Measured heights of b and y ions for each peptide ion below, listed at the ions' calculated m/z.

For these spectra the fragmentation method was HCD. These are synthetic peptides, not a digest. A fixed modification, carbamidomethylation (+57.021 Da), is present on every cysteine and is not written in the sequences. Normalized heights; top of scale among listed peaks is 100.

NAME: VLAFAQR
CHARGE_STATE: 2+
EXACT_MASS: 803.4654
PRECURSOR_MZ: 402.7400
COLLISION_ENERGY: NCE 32
 Product m/z        I [%]   Annotation
     175.119           13           y1
     213.160           21           b2
     261.145            1         y4²⁺
     284.197            3           b3
     303.178            3           y2
     374.215           11           y3
     521.283           27           y4
     592.320          100           y5
     705.404           22           y6

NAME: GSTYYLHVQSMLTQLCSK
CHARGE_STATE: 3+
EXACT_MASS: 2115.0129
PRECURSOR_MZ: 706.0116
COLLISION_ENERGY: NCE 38
 Product m/z        I [%]   Annotation
     145.061           13           b2
     147.113           23           y1
     234.145           42           y2
     394.175          100           y3
     507.260           72           y4
     525.256            2         b9²⁺
     635.318           28           y5
     716.358           18        y12²⁺
     736.366           79           y6
     772.900            2        y13²⁺
     822.378            8           b7
     849.450           38           y7
     854.431            3        y14²⁺
     921.446            8           b8
    1049.505            9           b9
    1067.522           26           y9
    1136.537            6          b10
    1195.581           19          y10
    1294.649           15          y11
    1431.708            5          y12

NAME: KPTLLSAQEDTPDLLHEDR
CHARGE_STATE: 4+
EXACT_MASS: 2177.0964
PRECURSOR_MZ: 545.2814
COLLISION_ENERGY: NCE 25
 Product m/z        I [%]   Annotation
     175.119            2           y1
     226.155            3           b2
     290.146            3           y2
     332.170            4         y8³⁺
     356.224            2         b7²⁺
     365.852            3         y9³⁺
     391.711            3         y6²⁺
     419.188            3           y3
     420.253            7         b8²⁺
     440.287           16           b4
     449.225            2         y7²⁺
     484.774            7         b9²⁺
     489.895           18        y12³⁺
     497.751          100         y8²⁺
     513.574            3        y13³⁺
     542.288            3        b10²⁺
     548.275           45         y9²⁺
     553.371           35           b5
     556.247           21           y4
     605.789           77        y10²⁺
     640.403           43           b6
     669.331           12           y5
     670.310           95        y11²⁺
     711.440           49           b7
     734.339           19        y12²⁺
     769.858            3        y13²⁺
     839.499           17           b8
     897.442            3           y7
     994.495           18           y8

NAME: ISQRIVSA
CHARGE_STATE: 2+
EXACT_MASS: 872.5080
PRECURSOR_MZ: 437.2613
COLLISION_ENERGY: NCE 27
 Product m/z        I [%]   Annotation
     177.087           54           y2
     201.123           14           b2
     243.145            2         b4²⁺
     276.155            3           y3
     299.687            9         b5²⁺
     349.221            5         b6²⁺
     380.719            2         y7²⁺
     392.737            6         b7²⁺
     485.283            9           b4
     545.341            7           y5
     598.367           20           b5
     673.399           41           y6
     697.436           63           b6
     760.431          100           y7
     784.468            8           b7

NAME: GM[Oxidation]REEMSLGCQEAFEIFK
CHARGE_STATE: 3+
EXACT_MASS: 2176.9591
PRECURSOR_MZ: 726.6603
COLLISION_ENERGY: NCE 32
 Product m/z        I [%]   Annotation
     147.113           80           y1
     204.136            6         y3²⁺
     294.181           99           y2
     361.165            9           b3
     407.265           48           y3
     475.707            6         b8²⁺
     490.208            9           b4
     536.308           39           y4
     586.276           17         y9²⁺
     619.250           37           b5
     683.376           63           y5
     712.784            7        b12²⁺
     750.291           42           b6
     754.413          100           y6
     837.323           92           b7
     883.456           96           y7
     950.407           63           b8
    1007.428           73           b9
    1011.515           52           y8
    1167.459           16          b10
    1171.545           27           y9
    1228.567           57          y10

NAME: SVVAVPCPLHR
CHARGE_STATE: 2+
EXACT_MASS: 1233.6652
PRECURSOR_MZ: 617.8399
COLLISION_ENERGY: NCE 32
 Product m/z        I [%]   Annotation
     175.119           30           y1
     187.108           17           b2
     286.176           23           b3
     357.213           29           b4
     390.203           11         y6²⁺
     439.737            3         y7²⁺
     456.282            3           b5
     522.315            9           y4
     682.345            2           y5
     779.398          100           y6
     878.466           11           y7
     949.504           17           y8
    1048.572            7           y9

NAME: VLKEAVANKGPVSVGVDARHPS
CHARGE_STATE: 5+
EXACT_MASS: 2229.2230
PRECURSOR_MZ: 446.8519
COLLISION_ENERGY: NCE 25
 Product m/z        I [%]   Annotation
     106.050           18           y1
     203.103           77           y2
     213.160           14           b2
     271.171            4         b5²⁺
     284.154           75         y5²⁺
     320.705            5         b6²⁺
     340.162            2           y3
     341.255            2           b3
     341.667            7         y6²⁺
     342.177            4        y10³⁺
     369.889            8        b11³⁺
     391.201            6         y7²⁺
     407.551            7        y12³⁺
     413.245            4         b8²⁺
     419.712           70         y8²⁺
     426.558            4        y13³⁺
     469.246           42         y9²⁺
     496.263            5           y4
     507.271           21        y15³⁺
     512.762           64        y10²⁺
     530.950          100        y16³⁺
     541.334           39           b5
     554.330           13        b11²⁺
     555.317            2        b17³⁺
     562.296           10        y11²⁺
     563.973           19        y17³⁺
     567.300           16           y5
     587.652           18        y18³⁺
     603.864            5        b12²⁺
     610.823           16        y12²⁺
     630.666           38        y19³⁺
     639.333           43        y13²⁺
     640.403            9           b6
     647.380           12        b13²⁺
     673.364            7        y20³⁺
     682.327           24           y6
     703.381            8        y14²⁺
     725.425            3        b15²⁺
     760.402            3        y15²⁺
     781.395            5           y7
     795.921            4        y16²⁺
     838.417           22           y8
     845.455            4        y17²⁺
     937.485            3           y9
    1024.517            3          y10

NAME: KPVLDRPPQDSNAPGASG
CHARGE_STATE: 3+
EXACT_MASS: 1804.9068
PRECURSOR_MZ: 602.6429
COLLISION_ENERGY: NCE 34
 Product m/z        I [%]   Annotation
     163.071           60           y2
     226.155            6           b2
     234.108            3           y3
     291.130            1           y4
     325.223            6           b3
     388.183           34           y5
     438.307            3           b4
     459.220            2           y6
     516.303            3         b9²⁺
     553.334            2           b5
     573.817           10        b10²⁺
     617.333            7        b11²⁺
     674.354           56        b12²⁺
     709.436            5           b6
     709.873          100        b13²⁺
     758.399            2        b14²⁺
     786.910           53        b15²⁺
     822.429           19        b16²⁺
    1146.627            2          b10
    1418.739            3          b13

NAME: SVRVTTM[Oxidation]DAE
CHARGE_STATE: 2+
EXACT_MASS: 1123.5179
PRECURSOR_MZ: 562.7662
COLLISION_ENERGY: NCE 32
 Product m/z        I [%]   Annotation
     148.060           64           y1
     187.108            8           b2
     219.098           17           y2
     343.209           22           b3
     396.208            7         b7²⁺
     442.277           13           b4
     453.721           31         b8²⁺
     543.325           30           b5
     644.373           32           b6
     791.408           31           b7
     906.435          100           b8
     938.425            6           y8
     977.472           28           b9

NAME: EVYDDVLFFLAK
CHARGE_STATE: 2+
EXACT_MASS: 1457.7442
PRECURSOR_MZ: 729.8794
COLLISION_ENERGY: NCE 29
 Product m/z        I [%]   Annotation
     147.113           11           y1
     218.150           25           y2
     229.118           49           b2
     331.234           24           y3
     392.182            3           b3
     478.302           41           y4
     507.209            3           b4
     615.824            5        y10²⁺
     622.235            5           b5
     625.371           59           y5
     721.304            4           b6
     738.455           88           y6
     834.388            1           b7
     837.523           31           y7
     952.550           53           y8
    1067.577           70           y9
    1230.641          100          y10

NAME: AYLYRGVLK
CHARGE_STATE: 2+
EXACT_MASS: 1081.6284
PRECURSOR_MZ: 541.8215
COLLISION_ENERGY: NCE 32
 Product m/z        I [%]   Annotation
     147.113           64           y1
     235.108           55           b2
     260.197           28           y2
     348.192            8           b3
     359.265            1           y3
     368.229            2         y6²⁺
     412.227            2         b7²⁺
     416.287            5           y4
     424.771           29         y7²⁺
     506.303           39         y8²⁺
     572.388            8           y5
     667.356            7           b5
     724.378            9           b6
     735.451           58           y6
     823.446           58           b7
     848.535          100           y7
     936.530           58           b8
    1011.599            8           y8

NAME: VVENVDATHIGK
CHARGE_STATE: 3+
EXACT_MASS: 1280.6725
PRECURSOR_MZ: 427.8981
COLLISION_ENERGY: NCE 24
 Product m/z        I [%]   Annotation
     147.113            3           y1
     199.144           46           b2
     204.134           17           y2
     227.642            1         y4²⁺
     278.166            1         y5²⁺
     313.685            4         y6²⁺
     317.218           10           y3
     328.187            3           b3
     371.198            9         y7²⁺
     420.732           11         y8²⁺
     442.230            4           b4
     454.277           11           y4
     477.754           24         y9²⁺
     483.238            3         b9²⁺
     541.298            2           b5
     542.275          100        y10²⁺
     555.325           17           y5
     591.809           52        y11²⁺
     626.362           22           y6
     656.325            2           b6
     741.389           61           y7
     840.457           23           y8
     954.500           14           y9
     965.469            4           b9
    1083.543            2          y10

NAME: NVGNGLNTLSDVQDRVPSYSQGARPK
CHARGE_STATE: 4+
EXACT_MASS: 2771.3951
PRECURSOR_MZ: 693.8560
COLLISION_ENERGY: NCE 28
 Product m/z        I [%]   Annotation
     136.074           10       imm. Y
     147.113            2           y1
     214.119           59           b2
     244.166            5           y2
     264.666            1         y5²⁺
     271.140            9           b3
     328.696            2         y6²⁺
     372.212            8         y7²⁺
     385.183            4           b4
     400.267            1           y3
     442.204            2           b5
     453.743            4         y8²⁺
     471.304            3           y4
     528.325           21           y5
     545.786           17        y10²⁺
     555.289            3           b6
     563.301            6        y15³⁺
     630.654            7        y17³⁺
     656.384           10           y6
     668.348            9        y18³⁺
     669.331            4           b7
     673.370           14        y12²⁺
     702.031            7        y19³⁺
     730.884            9        y13²⁺
     740.045           18        y20³⁺
     743.416           12           y7
     770.379            7           b8
     777.740            4        y21³⁺
     794.913           26        y14²⁺
     796.747           11        y22³⁺
     834.761            6        y23³⁺
     844.447           20        y15²⁺
     853.768           40        y24³⁺
     876.104            2        b25³⁺
     890.453           14        b17²⁺
     901.961           23        y16²⁺
     906.479            3           y8
     945.477          100        y17²⁺
     993.511            7           y9
    1002.019           37        y18²⁺
    1052.543           33        y19²⁺
    1085.522            2          b11
    1090.564           17          y10
    1109.564           46        y20²⁺
    1166.106            2        y21²⁺
    1194.617            3        y22²⁺

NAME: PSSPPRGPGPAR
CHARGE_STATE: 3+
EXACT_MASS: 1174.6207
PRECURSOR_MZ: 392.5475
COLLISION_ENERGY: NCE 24
 Product m/z        I [%]   Annotation
     175.119            2           y1
     185.092            8           b2
     272.124            2           b3
     404.233            8         y8²⁺
     452.759           33         y9²⁺
     496.275           57        y10²⁺
     497.283            6           y5
     539.791          100        y11²⁺
     554.305            2           y6